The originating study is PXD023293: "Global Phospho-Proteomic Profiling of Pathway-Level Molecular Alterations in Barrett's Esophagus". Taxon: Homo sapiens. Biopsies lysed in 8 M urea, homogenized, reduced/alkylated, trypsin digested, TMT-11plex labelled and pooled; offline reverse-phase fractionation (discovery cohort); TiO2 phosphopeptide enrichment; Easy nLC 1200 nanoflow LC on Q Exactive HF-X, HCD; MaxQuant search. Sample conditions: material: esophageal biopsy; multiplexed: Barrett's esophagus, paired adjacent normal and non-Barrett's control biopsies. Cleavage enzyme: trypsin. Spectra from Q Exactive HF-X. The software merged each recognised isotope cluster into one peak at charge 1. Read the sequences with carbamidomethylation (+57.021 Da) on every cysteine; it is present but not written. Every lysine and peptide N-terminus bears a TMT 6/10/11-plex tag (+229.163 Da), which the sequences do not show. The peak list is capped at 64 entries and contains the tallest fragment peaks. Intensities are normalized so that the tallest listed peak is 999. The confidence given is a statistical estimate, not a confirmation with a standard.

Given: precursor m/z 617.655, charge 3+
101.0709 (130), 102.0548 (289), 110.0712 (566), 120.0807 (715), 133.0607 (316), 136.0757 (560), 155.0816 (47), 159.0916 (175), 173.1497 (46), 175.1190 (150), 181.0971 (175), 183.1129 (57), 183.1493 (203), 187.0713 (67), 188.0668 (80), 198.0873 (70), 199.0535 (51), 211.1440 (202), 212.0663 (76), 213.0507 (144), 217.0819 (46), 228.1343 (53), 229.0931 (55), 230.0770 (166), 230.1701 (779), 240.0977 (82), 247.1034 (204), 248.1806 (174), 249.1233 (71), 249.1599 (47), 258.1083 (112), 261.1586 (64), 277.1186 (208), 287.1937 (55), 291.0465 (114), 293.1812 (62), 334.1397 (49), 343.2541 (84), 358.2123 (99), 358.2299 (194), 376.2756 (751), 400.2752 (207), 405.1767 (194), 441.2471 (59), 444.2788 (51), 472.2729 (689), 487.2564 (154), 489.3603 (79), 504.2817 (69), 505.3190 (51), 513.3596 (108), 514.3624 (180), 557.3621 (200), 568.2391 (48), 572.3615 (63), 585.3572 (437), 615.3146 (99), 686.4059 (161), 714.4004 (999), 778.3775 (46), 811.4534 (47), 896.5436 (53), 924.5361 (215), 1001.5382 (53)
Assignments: y1 133.0607; y2 247.1034; b1 358.2299; b2 472.2729; b3 585.3572; b4 714.4004; b5 811.4534; b6 924.5361; y2-H2O 229.0931; y2-NH3 230.0770; a2 444.2788; a3 557.3621; a4 686.4059; a6 896.5436; int(PL-CO) 183.1493; int(PL) 211.1440; int(NL) 228.1343; int(EQ-H2O) 240.0977; int(FE-CO) 249.1233; int(EQ) 258.1083; int(LF) 261.1586; int(FE) 277.1186; int(PLF) 358.2123; int(FEQ) 405.1767; int(EPLF) 487.2564; int(FEQY) 568.2391; int(PLFEQ) 615.3146; int(PLFEQY) 778.3775; imm. Q 101.0709; imm. E 102.0548; imm. F 120.0807; imm. Y 136.0757; whole tag 230.1701
What it could be: {"QNLEPLFEQYINN": "99%"}
Calculated monoisotopic mass: 1849.9413 Da | Explained intensity: 67% | Measured neutral mass: 1849.943 Da | Order not fixed by the main ion series: F7-I11